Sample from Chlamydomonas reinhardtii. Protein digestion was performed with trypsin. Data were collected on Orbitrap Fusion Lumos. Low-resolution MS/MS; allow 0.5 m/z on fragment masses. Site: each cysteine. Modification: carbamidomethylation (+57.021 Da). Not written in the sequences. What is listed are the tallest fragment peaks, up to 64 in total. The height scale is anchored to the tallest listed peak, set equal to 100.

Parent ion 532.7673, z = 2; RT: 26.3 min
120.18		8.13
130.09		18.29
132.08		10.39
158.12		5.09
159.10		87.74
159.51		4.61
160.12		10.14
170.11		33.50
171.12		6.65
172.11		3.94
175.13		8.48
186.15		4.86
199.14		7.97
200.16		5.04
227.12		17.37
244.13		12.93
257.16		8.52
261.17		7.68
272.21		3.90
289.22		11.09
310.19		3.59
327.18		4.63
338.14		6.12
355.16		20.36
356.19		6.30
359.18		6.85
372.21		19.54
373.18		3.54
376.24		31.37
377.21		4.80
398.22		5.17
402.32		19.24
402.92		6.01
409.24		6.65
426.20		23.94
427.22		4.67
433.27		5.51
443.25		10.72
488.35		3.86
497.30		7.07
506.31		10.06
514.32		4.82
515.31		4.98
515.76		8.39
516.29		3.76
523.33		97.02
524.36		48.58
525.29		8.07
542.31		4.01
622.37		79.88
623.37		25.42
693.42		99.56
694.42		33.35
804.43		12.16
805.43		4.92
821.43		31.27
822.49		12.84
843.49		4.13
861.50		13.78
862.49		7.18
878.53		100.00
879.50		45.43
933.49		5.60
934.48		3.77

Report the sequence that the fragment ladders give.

Charge 2+ and m/z 532.7673 put the neutral mass of the precursor at 1063.520 Da.

We read the y series from the C-terminus, starting from water plus a proton (19.018):
y1 175.13: +156.11 = R
y ion 289.22: +114.09 = tentatively N, or G + G
y ion 376.24: +87.02 = S
y ion 523.33: +147.09 = F
y ion 622.37: +99.04 = V
y ion 693.42: +71.05 = A
y ion 821.43: +128.01 = K/Q
y ion 878.53: +57.10 = G
From the last y ion to the intact peptide (MH+): 186.00 = W

b-ion series, N-terminus onward, starting at 1.007 (a proton):
b2 244.13: +243.12 = a gap, perhaps D + K/Q, or E + N, or G + W, or R + S
b3 372.21: +128.08 = K/Q
b4 443.25: +71.04 = A
b5 542.31: +99.06 = V

These steps get as far as WG(K/Q)AVFS[114.09 Da]R, leaving the gaps open.

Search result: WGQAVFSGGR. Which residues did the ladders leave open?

The gap of 114.09 is GG, calculated 114.043.
The whole peptide comes to 1063.520 Da, against 1063.520 measured.

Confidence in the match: 99%
Ions assigned:
120.18  Imm-F
158.12  y1-NH3
175.13  y1
227.12  b2-NH3
244.13  b2
272.21  y3-NH3
289.22  y3
355.16  b3-NH3
356.19  b3-NH3 M+1
359.18  y4-NH3
372.21  b3
373.18  b3 M+1
376.24  y4
377.21  y4 M+1
402.32  y8-H2O^2+
426.20  b4-NH3
427.22  b4-NH3 M+1
443.25  b4
506.31  y5-NH3
514.32  a5
523.33  y5
542.31  b5
622.37  y6
623.37  y6 M+1
693.42  y7
694.42  y7 M+1
804.43  y8-NH3
821.43  y8
822.49  y8 M+1
861.50  y9-NH3
878.53  y9
879.50  y9 M+1